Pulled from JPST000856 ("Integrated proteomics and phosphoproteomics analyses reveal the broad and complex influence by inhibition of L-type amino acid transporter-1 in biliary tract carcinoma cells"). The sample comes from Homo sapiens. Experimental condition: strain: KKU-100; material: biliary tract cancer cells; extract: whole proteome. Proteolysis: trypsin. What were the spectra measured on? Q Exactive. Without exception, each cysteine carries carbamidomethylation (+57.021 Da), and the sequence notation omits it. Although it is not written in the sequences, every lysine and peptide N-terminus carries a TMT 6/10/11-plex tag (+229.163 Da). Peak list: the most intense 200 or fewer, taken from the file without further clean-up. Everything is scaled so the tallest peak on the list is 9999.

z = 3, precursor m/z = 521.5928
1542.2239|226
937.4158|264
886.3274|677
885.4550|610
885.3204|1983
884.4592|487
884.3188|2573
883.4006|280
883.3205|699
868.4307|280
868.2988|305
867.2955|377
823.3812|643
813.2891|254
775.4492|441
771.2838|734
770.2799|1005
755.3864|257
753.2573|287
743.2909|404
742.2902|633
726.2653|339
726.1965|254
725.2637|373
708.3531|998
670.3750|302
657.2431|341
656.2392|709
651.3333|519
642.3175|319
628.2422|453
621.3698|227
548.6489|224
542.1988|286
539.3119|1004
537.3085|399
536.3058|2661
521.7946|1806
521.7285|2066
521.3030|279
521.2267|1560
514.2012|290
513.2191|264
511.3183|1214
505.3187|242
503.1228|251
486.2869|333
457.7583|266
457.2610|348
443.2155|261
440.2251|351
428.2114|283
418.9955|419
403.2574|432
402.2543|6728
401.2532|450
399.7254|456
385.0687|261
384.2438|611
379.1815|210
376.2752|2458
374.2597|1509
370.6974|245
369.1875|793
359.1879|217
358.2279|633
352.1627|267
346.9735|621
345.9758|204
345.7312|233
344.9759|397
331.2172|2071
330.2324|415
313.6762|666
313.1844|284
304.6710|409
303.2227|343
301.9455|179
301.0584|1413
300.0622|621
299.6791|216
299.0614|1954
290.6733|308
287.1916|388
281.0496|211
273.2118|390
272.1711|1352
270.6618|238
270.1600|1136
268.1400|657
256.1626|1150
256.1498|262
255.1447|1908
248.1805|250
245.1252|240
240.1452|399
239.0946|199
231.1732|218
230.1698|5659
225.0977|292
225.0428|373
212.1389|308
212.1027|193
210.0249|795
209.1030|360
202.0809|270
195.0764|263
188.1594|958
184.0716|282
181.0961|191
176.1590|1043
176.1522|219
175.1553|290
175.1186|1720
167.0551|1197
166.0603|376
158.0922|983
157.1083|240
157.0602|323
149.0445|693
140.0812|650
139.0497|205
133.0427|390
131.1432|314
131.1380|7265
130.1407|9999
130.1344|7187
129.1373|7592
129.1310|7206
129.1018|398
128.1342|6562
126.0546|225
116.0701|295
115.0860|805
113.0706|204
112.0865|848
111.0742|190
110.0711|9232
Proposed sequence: TAHSNDGDCK (near certain)
Mods: only the fixed ones; Molecular formula: C57[13C]8H105N17[15N]2O23S; Precursor error: +0.3 ppm; Explained intensity: 61%; Bond coverage: 9 of 9; Protein: Protein DPCD (DPCD, Q9BVM2)
Marked peaks: Imm-H 110.0711, Imm-H 13C 111.0742, reporter 128.1342, reporter 129.1310, reporter 129.1373, reporter 130.1344, reporter 130.1407, reporter 131.1380, reporter 131.1432, Imm-C(cam) 133.0427, int SN-H2O 184.0716, int SN 202.0809, int AH 209.1030, int HS 225.0977, tag ion 230.1698, tag ion 13C 231.1732, b3++ 270.1600, b3++ 13C 270.6618, a1 303.2227, b4-H2O++ 304.6710, b4++ 313.6762, b1 331.2172, b5++ 370.6974, a2 374.2597, y1 376.2752, b2-H2O 384.2438, b2 402.2543, b2 13C 403.2574, b6++ 428.2114, a3 511.3183, y2 536.3058, y2 13C 537.3085, b3 539.3119, y3 651.3333, y4 708.3531, y5 823.3812, y6 937.4158